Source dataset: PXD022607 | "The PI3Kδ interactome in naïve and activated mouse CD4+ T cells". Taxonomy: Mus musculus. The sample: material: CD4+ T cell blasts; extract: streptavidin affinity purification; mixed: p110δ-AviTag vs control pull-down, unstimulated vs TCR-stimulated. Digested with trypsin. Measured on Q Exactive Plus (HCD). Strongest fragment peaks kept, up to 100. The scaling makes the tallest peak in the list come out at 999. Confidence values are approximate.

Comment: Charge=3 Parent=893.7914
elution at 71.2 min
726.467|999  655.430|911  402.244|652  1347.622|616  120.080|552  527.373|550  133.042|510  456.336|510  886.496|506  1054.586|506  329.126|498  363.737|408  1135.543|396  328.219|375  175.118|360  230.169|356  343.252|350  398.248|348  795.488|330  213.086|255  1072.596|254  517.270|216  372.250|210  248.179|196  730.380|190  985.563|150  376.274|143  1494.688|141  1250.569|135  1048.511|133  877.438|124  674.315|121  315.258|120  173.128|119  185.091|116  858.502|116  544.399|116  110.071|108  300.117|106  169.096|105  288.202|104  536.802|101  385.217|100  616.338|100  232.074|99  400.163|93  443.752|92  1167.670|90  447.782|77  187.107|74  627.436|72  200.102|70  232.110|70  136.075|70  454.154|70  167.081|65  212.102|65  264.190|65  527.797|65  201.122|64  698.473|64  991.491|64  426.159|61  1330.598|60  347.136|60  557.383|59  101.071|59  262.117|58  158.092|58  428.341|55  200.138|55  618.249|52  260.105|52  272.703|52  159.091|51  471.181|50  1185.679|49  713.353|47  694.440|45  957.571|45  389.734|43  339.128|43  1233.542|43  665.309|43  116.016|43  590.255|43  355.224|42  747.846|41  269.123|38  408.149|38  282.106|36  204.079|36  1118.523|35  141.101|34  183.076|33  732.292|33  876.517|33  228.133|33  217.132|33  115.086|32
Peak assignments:
* 175.118 = y1 +R
* 288.202 = y2 +I
* 402.244 = y3 +N
* 517.270 = y4 +D
* 616.338 = y5 +V
* 730.380 = y6 +N
* 991.491 = y8 +NF
* 1048.511 = y9 +G
* 1135.543 = y10 +S
* 1250.569 = y11 +D
* 1347.622 = y12 +P
* 674.315 = y12++
* 1494.688 = y13 +F
* 747.846 = y13++
* 343.252 = b1 +[TMT6plex]-L
* 456.336 = b2 +I
* 527.373 = b3 +A
* 655.430 = b4 +Q
* 726.467 = b5 +A
* 886.496 = b6 +C[Carbamidomethyl]
* 985.563 = b7 +V
* 1072.596 = b8 +S
* 1185.679 = b9 +I
* 158.092 = y1-NH3
* 385.217 = y3-NH3
* 713.353 = y6-NH3
* 1118.523 = y10-NH3
* 1233.542 = y11-NH3
* 1330.598 = y12-NH3
* 665.309 = y12-H2O++
* 1054.586 = b8-H2O
* 1167.670 = b9-H2O
* 315.258 = a1
* 428.341 = a2
* 627.436 = a4
* 698.473 = a5
* 858.502 = a6
* 957.571 = a7
* 169.096 = int VS-H2O
* 173.128 = int SI-CO
* 185.091 = int PD-CO
* 187.107 = int VS
* 200.102 = int AQ
* 200.138 = int NI-CO
* 201.122 = int SI
* 204.079 = int AC[Carbamidomethyl]-CO
* 213.086 = int PD
* 228.133 = int NI
* 232.074 = int AC[Carbamidomethyl]
* 232.110 = int C[Carbamidomethyl]V-CO
* 260.105 = int C[Carbamidomethyl]V
* 262.117 = int NF
* 282.106 = int PDS-H2O
* 300.117 = int PDS
* 329.126 = int C[Carbamidomethyl]VS-H2O
* 347.136 = int C[Carbamidomethyl]VS
* 471.181 = int PDSGN
* 618.249 = int PDSGNF
* 101.071 = Q immonium
* 120.080 = F immonium
* 133.042 = C(cam) immonium
* 230.169 = tag ion
Leading candidate: [TMT6plex]-LIAQAC[Carbamidomethyl]VSIFPDSGNFNVDNIR (high, 99%)
Modified residues: a TMT 6/10/11-plex tag on the N-terminus and carbamidomethylation on C6
Chemical formula: C115[13C]4H188N31[15N]O36S
Calculated monoisotopic mass: 2678.3689 Da
Share of listed intensity explained: 76%
Backbone bonds with an ion: 20 of 21
Source protein: T-complex protein 1 subunit theta (Cct8, P42932)
Neutral mass: 2678.352 Da
Order taken from the database: N15-F16